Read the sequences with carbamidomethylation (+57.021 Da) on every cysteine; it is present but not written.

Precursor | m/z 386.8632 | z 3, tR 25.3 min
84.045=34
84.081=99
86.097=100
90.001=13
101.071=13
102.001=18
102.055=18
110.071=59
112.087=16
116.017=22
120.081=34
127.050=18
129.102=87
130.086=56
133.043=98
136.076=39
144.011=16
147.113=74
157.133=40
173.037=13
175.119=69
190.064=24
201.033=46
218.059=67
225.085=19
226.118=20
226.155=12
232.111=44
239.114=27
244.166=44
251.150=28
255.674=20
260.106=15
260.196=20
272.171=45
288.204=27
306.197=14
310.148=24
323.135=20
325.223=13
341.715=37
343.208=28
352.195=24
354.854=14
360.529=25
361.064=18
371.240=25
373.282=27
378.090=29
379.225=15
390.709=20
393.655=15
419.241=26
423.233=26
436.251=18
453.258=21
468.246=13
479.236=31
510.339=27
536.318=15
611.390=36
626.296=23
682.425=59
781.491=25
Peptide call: CGCVATHLLK
Estimated probability: 99%
PTMs: only the fixed ones | Calculated mass: 1157.5685 Da | Precursor error: -0.7 ppm | Backbone bonds with an ion: 8 of 9 | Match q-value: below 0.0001 | From protein: Titin (Ttn, A2ASS6) | Residues: 4800-4809 | Taxon: Mus musculus | Precursor neutral mass: 1157.568 Da | Order not shown by the fragments: C1-G2
Ion assignments:
86.097: imm L/I
84.081: imm K-NH3
133.043: a1
129.102: y1-H2O
147.113: y1
218.059: b2
682.425: y6
110.071: imm H
130.086: y1-NH3
341.715: y6++
611.390: y5
378.090: b3
373.282: y3
510.339: y4
423.233: internal ATHL
781.491: y7
310.148: internal ATH
190.064: a2
352.195: internal THL
255.674: y4++
260.196: y2
393.655: b7++
306.197: y5++

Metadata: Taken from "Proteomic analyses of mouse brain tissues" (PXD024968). This one is from Mus musculus. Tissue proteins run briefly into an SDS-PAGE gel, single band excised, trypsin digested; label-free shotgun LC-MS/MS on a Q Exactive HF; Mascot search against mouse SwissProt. Protease for the digest: trypsin. Note that the data were acquired on Q Exactive HF with HCD fragmentation.